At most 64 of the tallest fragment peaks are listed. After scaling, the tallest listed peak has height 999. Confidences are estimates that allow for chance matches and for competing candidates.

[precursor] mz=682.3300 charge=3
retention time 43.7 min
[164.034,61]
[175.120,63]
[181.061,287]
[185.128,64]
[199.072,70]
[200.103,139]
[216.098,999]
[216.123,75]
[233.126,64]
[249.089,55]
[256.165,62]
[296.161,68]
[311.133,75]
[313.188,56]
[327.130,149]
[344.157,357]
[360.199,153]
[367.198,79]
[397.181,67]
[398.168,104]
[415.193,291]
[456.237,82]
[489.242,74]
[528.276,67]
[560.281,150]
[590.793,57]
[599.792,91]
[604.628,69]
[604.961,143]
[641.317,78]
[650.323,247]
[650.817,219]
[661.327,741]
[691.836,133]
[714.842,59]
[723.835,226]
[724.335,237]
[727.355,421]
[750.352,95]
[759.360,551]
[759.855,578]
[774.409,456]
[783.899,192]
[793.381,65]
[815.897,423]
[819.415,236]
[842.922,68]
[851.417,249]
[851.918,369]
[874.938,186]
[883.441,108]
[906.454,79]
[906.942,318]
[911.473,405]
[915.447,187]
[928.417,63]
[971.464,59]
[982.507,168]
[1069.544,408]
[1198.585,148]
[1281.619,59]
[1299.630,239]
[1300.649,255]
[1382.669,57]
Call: SQQALAM[Oxidation]TESAHITAENAR, very strong, 99%
Modified residues: oxidation on M7
Elemental formula: C82H137N27O32S
Explained intensity: 85%
Backbone bonds with an ion: 16 of 18
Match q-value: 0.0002
Source protein: Laminin subunit beta-1 (RvY_04999-1, A0A1D1V080)
Residues: 1452-1470
Neutral mass: 2043.968 Da
Fragment assignments: 216.098 b2 | 661.327 y6 | 759.855 y14^2 13C | 759.360 y14^2 | 774.409 y7 | 815.897 y15^2 | 727.355 y14-CH4SO^2 | 1069.544 y10 | 911.473 y8 | 851.918 y16^2 13C | 344.157 b3 | 906.942 y17-NH3^2 | 415.193 b4 | 851.417 y16^2 | 650.323 y12^2 | 1299.630 y12 | 724.335 y13^2 13C | 819.415 y16-CH4SO^2 | 723.835 y13^2 | 783.899 y15-CH4SO^2 | 915.447 y17^2 | 982.507 y9 | 360.199 y3 | 560.281 y5 | 327.130 b3-NH3 | 1198.585 y11 | 200.103 int QA | 691.836 y13-CH4SO^2 | 883.441 y17-CH4SO^2 | 398.168 b4-NH3 | 750.352 y14-H2O^2 | 599.792 y11^2 | 456.237 y8^2 | 906.454 y17-H2O^2 | 641.317 y12-H2O^2 | 489.242 y4 | 199.072 b2-NH3 | 528.276 b5 | 397.181 b4-H2O | 185.128 int AL | 175.120 y1 | 256.165 int ALA | 714.842 y13-H2O^2 | 1281.619 y12-H2O | 590.793 y11-H2O^2 | 1382.669 y13-CH4SO | 313.188 int QAL | 249.089 int M[Oxidation]T

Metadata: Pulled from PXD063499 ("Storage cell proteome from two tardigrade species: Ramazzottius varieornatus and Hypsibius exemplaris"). The study's record names Ramazzottius varieornatus and Hypsibius exemplaris. enzyme=trypsin. Which instrument and fragmentation? Orbitrap Exploris 480 and HCD.